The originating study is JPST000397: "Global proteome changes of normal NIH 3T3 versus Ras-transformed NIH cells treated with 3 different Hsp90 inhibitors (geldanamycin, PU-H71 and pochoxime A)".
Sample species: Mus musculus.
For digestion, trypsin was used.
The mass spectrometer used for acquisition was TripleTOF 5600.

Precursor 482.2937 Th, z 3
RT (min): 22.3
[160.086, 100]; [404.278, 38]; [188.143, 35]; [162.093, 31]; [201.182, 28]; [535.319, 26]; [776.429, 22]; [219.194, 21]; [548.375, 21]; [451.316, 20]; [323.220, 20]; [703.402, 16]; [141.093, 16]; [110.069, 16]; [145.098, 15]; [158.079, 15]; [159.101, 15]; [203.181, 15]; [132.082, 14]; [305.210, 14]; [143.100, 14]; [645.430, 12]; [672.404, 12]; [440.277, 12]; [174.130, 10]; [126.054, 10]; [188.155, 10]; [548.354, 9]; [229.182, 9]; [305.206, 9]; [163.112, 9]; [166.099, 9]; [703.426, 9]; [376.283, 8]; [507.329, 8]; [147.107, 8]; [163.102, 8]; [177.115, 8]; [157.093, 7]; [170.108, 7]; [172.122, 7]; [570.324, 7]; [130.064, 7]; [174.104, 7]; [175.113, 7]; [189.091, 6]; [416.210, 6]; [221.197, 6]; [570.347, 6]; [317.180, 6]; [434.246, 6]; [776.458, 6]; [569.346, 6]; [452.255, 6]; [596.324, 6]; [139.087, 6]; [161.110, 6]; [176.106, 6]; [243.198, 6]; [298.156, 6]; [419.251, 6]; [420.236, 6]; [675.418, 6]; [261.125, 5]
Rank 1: [iTRAQ8plex]-VMPAPPPK[iTRAQ8plex]
Estimated confidence: firm, 99%
Modifications: an iTRAQ 8-plex tag on the N-terminus and an iTRAQ 8-plex tag on K8 | Calculated monoisotopic mass: 1443.8733 Da | Mass error: -9.7 ppm | Cleavages seen: 6 of 7 | Protein: Eukaryotic translation initiation factor 4B (Eif4b, Q8BGD9) | Protein positions: 473-480 | Taxon: Mus musculus | Order not fixed by the main ion series: P3-A4
Explained peaks:
tag ion	305.210
y3^2	323.220
a1	376.283
b1	404.278
y1	451.316
a2	507.329
b2	535.319
y2	548.375
y3	645.430
a4	675.418
b4	703.402